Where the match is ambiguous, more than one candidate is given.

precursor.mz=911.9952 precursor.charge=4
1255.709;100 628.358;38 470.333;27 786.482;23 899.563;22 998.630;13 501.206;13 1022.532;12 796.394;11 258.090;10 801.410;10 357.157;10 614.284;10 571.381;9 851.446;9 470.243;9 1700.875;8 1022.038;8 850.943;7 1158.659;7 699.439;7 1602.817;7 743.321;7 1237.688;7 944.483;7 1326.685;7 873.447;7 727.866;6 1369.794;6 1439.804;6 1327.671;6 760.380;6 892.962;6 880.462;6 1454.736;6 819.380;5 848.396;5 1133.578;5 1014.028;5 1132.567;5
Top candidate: [+43.0058]-SQNQLTVNELRQFVTQLYALPC[+57.0215]VLSQTPLLK (prob. 0.99)
PTMs: carbamylation on the N-terminus and carbamidomethylation on C22 | Chemical formula: C162H266N44O49S | Calculated mass: 3643.9396 Da | Mass error: +3.3 ppm | Precursor neutral mass: 3643.952 Da
Peak annotations: y11 1255.709, y11++ 628.358, y4 470.333, y7 786.482, y8 899.563, y9 998.630, b4 501.206, b17++ isotope 1022.532, b7-H2O 796.394, internal-PC[+57.0215] 258.090, b13++ 801.410, internal-PC[+57.0215]V 357.157, b5 614.284, y5 571.381, b14++ isotope 851.446, internal-LPC[+57.0215]V 470.243, b14 1700.875, b17++ 1022.038, b14++ 850.943, y10 1158.659, y6 699.439, y11-H2O 1237.688, b11 1326.685, b12++ 727.866, b15-NH3++ 892.962, b12 1454.736

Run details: Sample: Homo sapiens. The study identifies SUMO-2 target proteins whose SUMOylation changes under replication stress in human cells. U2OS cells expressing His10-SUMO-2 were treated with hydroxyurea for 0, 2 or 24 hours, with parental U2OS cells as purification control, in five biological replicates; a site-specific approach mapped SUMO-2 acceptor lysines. Experimental condition: strain: U2OS; treatment: hydroxyurea; time: 24 h; extract: His10-SUMO-2 conjugate purification (denaturing). Digestion of the proteins employed trypsin. Fragmentation was carried out by HCD.